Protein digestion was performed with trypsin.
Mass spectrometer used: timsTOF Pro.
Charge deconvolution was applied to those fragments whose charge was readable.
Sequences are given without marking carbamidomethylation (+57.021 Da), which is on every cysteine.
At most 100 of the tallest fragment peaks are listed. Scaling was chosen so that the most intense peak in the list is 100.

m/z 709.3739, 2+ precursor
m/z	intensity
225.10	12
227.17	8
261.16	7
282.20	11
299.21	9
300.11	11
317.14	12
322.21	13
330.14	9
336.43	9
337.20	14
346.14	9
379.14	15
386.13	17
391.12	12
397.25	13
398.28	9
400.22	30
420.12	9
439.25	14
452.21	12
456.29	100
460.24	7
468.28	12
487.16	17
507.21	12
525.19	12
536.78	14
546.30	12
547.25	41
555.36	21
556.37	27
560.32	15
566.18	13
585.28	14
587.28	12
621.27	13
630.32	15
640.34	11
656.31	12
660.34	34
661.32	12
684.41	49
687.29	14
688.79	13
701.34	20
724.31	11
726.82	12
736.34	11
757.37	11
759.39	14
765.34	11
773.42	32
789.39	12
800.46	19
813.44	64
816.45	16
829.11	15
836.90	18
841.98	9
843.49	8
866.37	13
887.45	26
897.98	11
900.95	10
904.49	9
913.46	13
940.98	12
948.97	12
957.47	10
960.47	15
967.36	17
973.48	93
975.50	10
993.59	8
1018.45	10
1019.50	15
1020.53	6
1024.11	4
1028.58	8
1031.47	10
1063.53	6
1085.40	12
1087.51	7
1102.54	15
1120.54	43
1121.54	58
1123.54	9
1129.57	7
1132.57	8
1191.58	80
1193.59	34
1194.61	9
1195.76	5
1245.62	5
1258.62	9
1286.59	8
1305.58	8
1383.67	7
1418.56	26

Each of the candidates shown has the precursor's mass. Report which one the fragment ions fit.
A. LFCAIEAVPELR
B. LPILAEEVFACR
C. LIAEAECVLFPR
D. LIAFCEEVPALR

The peptide is LIAFCEEVPALR (D). Matched b and y ions per candidate: 3 for A, 0 for B, 3 for C and 8 for D.

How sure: very high
Peak identities: {"b2": 227.17, "int AFC": 379.14, "y4": 456.29, "y5": 555.36, "y10-H2O²⁺": 587.28, "y6": 684.41, "y7": 813.44, "y8": 973.48, "y9-H2O": 1102.54, "y9": 1120.54, "y9 iso1": 1121.54, "y10": 1191.58}